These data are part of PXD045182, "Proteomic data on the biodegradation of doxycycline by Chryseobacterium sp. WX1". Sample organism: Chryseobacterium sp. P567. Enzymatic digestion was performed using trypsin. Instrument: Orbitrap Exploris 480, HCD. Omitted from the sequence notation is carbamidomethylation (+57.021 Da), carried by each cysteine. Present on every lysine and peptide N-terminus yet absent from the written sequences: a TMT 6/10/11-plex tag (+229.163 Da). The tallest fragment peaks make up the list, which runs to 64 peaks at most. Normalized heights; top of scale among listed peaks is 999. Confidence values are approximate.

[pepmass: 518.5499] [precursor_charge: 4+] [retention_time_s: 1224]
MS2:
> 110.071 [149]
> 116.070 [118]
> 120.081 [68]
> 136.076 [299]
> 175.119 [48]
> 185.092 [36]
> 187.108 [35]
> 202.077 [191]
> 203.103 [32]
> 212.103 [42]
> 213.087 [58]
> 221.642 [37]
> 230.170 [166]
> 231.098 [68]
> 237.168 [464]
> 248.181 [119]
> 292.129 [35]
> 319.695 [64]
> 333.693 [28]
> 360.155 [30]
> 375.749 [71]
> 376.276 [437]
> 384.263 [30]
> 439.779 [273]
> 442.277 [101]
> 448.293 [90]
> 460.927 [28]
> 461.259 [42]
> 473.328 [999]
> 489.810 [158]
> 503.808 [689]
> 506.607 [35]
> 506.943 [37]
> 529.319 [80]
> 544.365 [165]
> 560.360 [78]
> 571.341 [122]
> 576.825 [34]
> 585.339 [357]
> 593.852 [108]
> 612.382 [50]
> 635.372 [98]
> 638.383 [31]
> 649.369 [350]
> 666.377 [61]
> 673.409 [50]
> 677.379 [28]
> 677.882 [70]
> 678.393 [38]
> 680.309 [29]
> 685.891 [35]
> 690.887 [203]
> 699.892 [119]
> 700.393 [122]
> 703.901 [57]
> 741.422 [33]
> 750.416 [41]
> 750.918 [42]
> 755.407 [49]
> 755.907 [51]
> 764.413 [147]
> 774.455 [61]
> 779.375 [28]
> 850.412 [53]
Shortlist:
1. KYQQYQTEAPK [very high]
Molecular formula: C86[13C]12H154N19[15N]3O26 | Calculated mass: 2070.1718 Da | Precursor error: -0.6 ppm | Intensity explained: 67% | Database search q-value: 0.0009 | Measured neutral mass: 2070.170 Da | Residues whose order the peaks leave open: K1-Y2
Fragment ions: y2 473.328, b4 2+ 503.808, y2 2+ 237.168, y1 376.276, b5 2+ 585.339, b6 2+ 649.369, Imm-Y 136.076, b3 2+ 439.779, b7-H2O 2+ 690.887, cleaved tag 230.170, y3 544.365, b8 2+ 764.413, b7 2+ M+1 700.393, b7 2+ 699.892, b2 2+ 375.749, int(TE) 231.098, y5 774.455, int(TE-H2O) 213.087, b8-NH3 2+ 755.907, y4 673.409, b8-H2O 2+ 755.407, int(YQ) 292.129, b5-NH3 2+ 576.825, int(TE-CO) 203.103